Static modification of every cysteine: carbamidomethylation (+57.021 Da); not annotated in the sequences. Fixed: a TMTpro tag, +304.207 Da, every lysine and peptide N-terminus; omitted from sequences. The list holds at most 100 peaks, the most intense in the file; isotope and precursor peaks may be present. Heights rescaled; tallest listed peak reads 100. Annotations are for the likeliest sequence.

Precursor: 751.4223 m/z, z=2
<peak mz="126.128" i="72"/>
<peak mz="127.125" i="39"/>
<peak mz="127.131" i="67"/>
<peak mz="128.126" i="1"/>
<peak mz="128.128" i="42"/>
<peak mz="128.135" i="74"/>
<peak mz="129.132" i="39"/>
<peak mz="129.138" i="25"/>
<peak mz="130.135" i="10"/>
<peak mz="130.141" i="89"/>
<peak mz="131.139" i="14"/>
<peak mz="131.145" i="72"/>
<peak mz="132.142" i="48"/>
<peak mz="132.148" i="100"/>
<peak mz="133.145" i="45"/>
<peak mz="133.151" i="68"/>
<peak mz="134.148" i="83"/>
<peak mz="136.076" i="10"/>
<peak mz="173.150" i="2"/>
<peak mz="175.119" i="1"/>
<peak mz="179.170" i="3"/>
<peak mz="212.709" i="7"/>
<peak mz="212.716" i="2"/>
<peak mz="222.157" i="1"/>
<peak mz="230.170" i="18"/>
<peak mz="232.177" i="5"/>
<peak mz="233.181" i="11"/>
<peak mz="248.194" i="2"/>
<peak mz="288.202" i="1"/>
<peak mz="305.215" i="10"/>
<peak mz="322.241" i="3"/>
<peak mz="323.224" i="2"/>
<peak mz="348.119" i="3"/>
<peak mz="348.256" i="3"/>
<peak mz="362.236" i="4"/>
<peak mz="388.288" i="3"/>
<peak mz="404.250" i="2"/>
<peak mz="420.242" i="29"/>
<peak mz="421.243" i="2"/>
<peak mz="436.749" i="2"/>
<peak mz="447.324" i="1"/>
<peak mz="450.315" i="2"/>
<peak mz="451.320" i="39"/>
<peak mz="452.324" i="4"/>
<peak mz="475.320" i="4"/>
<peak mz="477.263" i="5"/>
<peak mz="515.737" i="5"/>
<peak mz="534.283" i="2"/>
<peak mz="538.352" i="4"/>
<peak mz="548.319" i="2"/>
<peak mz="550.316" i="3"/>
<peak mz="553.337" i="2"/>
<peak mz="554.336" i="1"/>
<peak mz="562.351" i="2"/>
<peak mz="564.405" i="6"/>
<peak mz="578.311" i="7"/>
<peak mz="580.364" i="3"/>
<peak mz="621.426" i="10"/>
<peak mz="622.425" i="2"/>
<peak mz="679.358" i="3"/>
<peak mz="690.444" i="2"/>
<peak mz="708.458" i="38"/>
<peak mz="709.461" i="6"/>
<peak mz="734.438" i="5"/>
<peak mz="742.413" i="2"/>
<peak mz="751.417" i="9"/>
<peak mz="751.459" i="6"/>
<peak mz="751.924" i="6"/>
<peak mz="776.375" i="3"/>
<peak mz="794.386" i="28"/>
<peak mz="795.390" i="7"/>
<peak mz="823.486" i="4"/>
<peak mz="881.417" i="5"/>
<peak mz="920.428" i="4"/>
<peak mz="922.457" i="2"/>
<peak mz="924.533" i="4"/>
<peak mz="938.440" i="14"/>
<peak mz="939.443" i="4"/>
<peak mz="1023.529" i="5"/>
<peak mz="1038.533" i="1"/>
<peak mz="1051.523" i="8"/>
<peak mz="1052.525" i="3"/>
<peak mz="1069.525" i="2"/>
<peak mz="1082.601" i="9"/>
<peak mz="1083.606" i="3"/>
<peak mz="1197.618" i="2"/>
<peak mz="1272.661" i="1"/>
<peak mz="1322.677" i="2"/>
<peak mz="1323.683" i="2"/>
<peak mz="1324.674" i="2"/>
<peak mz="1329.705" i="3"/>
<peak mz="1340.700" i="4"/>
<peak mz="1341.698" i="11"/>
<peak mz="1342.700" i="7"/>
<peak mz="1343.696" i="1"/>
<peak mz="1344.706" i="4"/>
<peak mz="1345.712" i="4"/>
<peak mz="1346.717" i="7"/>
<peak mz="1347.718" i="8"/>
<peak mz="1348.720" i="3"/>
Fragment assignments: 126.128 tag reporter; 127.125 tag reporter; 127.131 tag reporter; 128.126 tag reporter; 128.128 tag reporter; 128.135 tag reporter; 129.132 tag reporter; 129.138 tag reporter; 130.135 tag reporter; 130.141 tag reporter; 131.139 tag reporter; 131.145 tag reporter; 132.142 tag reporter; 132.148 tag reporter; 133.145 tag reporter; 133.151 tag reporter; 134.148 tag reporter; 305.215 whole tag; 420.242 b1; 421.243 b1 iso1; 451.320 y1; 452.324 y1 iso1; 477.263 b2; 550.316 a3; 564.405 y2; 578.311 b3; 621.426 y3; 622.425 y3 iso1; 679.358 b4; 690.444 y4-H2O; 708.458 y4; 709.461 y4 iso1; 742.413 prec-H2O^2+; 751.417 prec^2+; 751.924 prec^2+ iso1; 776.375 b5-H2O; 794.386 b5; 795.390 b5 iso1; 823.486 y5; 881.417 b6; 920.428 b7-H2O; 924.533 y6; 938.440 b7; 939.443 b7 iso1; 1023.529 a8; 1051.523 b8; 1052.525 b8 iso1; 1082.601 y8; 1083.606 y8 iso1
Peptide call: DGTTDSGIK - near certain
PTMs: only the fixed ones
Elemental formula: C51[13C]14H110N12[15N]4O23
Precursor mass error: +1.3 ppm
Matched intensity: 86%
Observed mass: 1500.830 Da

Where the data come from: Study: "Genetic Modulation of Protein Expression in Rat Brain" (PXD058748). The sample analysed here came from Rattus norvegicus. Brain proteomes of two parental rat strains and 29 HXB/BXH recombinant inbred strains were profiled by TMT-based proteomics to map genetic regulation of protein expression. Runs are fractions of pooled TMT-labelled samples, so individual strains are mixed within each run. The sample: material: whole brain. Digested with trypsin. Peptides were fragmented with HCD and the spectra were recorded on Orbitrap Fusion.